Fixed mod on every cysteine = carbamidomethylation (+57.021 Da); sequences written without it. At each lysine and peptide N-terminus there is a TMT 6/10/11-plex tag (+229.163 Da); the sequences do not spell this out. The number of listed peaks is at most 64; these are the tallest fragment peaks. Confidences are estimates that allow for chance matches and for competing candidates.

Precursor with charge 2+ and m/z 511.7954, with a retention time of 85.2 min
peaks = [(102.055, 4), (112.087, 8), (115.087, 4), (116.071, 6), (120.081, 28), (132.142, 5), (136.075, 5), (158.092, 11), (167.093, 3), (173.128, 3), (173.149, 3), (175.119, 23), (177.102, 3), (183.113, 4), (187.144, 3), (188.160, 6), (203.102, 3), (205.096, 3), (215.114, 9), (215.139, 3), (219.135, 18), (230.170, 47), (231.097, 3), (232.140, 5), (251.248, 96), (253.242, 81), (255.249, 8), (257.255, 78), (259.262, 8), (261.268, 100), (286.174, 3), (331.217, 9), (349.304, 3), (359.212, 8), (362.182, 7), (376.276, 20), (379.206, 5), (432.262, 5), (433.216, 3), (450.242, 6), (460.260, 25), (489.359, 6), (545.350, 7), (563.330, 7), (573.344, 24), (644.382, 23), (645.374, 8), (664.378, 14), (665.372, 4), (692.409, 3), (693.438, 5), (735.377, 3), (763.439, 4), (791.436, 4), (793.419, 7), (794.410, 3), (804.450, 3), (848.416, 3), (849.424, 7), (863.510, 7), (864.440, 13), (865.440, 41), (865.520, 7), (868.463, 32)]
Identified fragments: {"102.055": "immonium E", "112.087": "immonium R-NH3", "120.081": "immonium F", "158.092": "y1-NH3", "175.119": "y1", "215.114": "y2-NH3", "230.170": "intact tag", "232.140": "y2", "286.174": "internal TIA", "331.217": "a1", "359.212": "b1", "362.182": "y3-NH3", "379.206": "y3", "432.262": "a2", "433.216": "y4-NH3", "450.242": "y4", "460.260": "b2", "545.350": "a3", "563.330": "y5", "573.344": "b3", "644.382": "b4", "664.378": "y6"}
ID: ETIAFGR - confident, 99%
Molecular formula: C43[13C]4H76N11[15N]O13; Monoisotopic mass: 1021.5759 Da; Precursor error: +0.3 ppm; Explained intensity: 31%; Protein match: Leucine-rich repeat-containing protein 72 (MGAL_10B073363, A0A8B6E383); Location: 169-175; Taxon: Mytilus galloprovincialis; Observed mass: 1021.576 Da

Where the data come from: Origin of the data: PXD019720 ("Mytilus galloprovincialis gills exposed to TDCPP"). Sample from Mytilus galloprovincialis. Conditions of this sample: run type: fraction series; material: gills; mixed conditions: control, solvent control (acetone) and TDCPP 10 µg/L at 7 and 28 days; extract: high pH reversed-phase peptide fraction; fraction: fraction 4. Protease used: trypsin. Tandem mass spectra were obtained on LTQ Orbitrap Elite.